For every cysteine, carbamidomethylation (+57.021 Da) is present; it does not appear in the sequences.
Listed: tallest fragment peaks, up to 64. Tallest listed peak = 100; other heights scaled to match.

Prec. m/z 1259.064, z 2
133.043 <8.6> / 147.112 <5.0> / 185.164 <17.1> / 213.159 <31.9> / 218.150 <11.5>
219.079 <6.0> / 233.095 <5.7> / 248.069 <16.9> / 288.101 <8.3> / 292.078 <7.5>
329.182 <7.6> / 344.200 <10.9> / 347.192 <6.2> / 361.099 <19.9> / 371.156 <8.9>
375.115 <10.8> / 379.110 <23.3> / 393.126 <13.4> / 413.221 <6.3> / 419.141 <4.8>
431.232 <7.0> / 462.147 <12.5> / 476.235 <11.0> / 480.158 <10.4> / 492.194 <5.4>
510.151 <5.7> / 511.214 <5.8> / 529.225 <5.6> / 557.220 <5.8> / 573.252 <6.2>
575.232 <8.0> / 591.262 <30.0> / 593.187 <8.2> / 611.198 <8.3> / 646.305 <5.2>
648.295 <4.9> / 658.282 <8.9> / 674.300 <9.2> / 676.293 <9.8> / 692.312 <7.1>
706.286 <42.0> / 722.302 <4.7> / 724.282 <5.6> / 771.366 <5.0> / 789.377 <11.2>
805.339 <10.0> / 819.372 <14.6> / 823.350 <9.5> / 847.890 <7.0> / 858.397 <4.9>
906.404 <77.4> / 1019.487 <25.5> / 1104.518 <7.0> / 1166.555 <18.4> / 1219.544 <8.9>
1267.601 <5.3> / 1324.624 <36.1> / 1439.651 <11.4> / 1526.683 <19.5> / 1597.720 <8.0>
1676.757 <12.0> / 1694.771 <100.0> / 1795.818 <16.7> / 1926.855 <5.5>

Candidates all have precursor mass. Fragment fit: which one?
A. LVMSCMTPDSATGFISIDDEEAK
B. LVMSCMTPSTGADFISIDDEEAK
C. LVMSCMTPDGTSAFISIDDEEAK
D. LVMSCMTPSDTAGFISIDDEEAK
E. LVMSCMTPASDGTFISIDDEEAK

E fits best. Totals of matched b and y ions: 21 for A, 20 for B, 21 for C, 20 for D and 24 for E.

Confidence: very strong
Ion assignments:
y1: 147.112
y2: 218.150
y3: 347.192
y4: 476.235
y6: 706.286
y7: 819.372
y8: 906.404
y9: 1019.487
y10: 1166.555
y11: 1267.601
y12: 1324.624
y13: 1439.651
y14: 1526.683
y15: 1597.720
y16: 1694.771
y16(2+): 847.890
y17: 1795.818
b2: 213.159
b3: 344.200
b4: 431.232
b5: 591.262
b6: 722.302
b7: 823.350
b18: 1926.855
y3-H2O: 329.182
y16-H2O: 1676.757
b4-H2O: 413.221
b5-H2O: 573.252
b7-H2O: 805.339
a2: 185.164
internal MS: 219.079
internal MT: 233.095
internal SC: 248.069
internal CM: 292.078
internal MSC-H2O: 361.099
internal PASD: 371.156
internal CMT-H2O: 375.115
internal MSC: 379.110
internal CMT: 393.126
internal SCMT: 480.158
internal MSCM: 510.151
internal PASDGT: 529.225
C(cam) immonium: 133.043